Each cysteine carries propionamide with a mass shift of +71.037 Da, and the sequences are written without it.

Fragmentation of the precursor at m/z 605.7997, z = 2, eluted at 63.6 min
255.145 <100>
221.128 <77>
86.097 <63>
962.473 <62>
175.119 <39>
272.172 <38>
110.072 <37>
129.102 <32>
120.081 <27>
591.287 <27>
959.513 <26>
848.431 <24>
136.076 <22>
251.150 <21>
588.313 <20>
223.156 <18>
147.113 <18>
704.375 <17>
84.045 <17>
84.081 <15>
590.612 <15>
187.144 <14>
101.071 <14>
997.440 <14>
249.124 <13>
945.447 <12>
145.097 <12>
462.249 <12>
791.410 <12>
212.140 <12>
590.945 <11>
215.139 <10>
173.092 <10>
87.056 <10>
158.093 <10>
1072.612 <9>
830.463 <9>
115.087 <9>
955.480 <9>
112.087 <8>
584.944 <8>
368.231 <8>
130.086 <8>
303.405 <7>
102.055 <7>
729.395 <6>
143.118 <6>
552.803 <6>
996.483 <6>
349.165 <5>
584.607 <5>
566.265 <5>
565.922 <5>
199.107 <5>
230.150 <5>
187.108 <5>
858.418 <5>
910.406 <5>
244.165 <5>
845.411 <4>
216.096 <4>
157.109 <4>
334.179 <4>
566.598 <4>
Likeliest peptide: TFNGSIELCR, probability 0.99
Monoisotopic mass: 1209.5812 Da; Share of listed intensity explained: 43%; Bond coverage: 8 of 9; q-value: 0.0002; Protein match: Rho guanine nucleotide exchange factor 2 (ARHGEF2, Q92974); Position in protein: 707-716; Observed mass: 1209.585 Da; Order not fixed by the main ion series: T1-F2
Peak assignments:
84.045,imm E-18
86.097,imm L/I
87.056,imm N
102.055,imm E
112.087,imm R-17
120.081,imm F
157.109,y_1-18
158.093,y_1-17
175.119,y_1
221.128,a_2
249.124,b_2
349.165,y_2
462.249,y_3
591.287,y_4
704.375,y_5
791.410,y_6
845.411,b_8-17
848.431,y_7
945.447,y_8-17
962.473,y_8

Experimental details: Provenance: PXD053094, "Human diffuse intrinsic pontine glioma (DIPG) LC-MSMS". The sample was taken from Homo sapiens. Sample details: material: anti-Flag immunoprecipitate from whole-cell lysate; extract: Flag affinity pull-down, SDS-PAGE gel bands. Proteolytic enzyme: trypsin. MS/MS on Q Exactive HF, fragmentation by HCD.